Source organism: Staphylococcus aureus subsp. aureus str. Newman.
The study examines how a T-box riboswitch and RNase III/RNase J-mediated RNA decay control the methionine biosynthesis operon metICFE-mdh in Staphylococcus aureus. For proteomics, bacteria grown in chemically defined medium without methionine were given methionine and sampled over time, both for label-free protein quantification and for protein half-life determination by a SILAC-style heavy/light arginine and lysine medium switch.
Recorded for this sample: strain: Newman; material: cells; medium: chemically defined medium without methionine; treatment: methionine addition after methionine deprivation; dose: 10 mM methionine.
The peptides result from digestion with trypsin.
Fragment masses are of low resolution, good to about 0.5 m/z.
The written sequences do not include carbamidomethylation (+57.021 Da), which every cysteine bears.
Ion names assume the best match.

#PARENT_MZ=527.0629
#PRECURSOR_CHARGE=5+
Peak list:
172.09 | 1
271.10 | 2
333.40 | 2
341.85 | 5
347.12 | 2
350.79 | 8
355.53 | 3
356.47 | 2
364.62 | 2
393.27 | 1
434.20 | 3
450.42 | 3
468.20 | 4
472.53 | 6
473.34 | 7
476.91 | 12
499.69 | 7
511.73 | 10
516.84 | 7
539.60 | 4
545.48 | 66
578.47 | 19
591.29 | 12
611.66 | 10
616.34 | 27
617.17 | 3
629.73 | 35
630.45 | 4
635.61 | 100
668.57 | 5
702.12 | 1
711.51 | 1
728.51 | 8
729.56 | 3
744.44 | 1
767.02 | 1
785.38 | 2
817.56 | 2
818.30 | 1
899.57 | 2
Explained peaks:
473.34  y12^3+
511.73  y13^3+ +D
545.48  y14^3+ +T
578.47  y15^3+ +V
616.34  y16^3+ +N
635.61  y17^3+ +G
668.57  y18^3+ +V
728.51  b7
899.57  b9 +GN
450.42  b9^2+
499.69  b10^2+ +V
729.56  b7 iso1
Sequence: GNVKETVGNVTDNKNLENEGKEDK
How sure: 0.90
Modifications: none; Molecular formula: C107H179N33O44; Precursor mass error: -0.1 ppm; Share of listed intensity explained: 65%; Cleavages seen: 7 of 23; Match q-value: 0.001; Source protein: UPF0337 protein SAV0840 (SAV0840, Q99VG5); Residues: 12-35; Taxon: Staphylococcus aureus; Observed mass: 2630.278 Da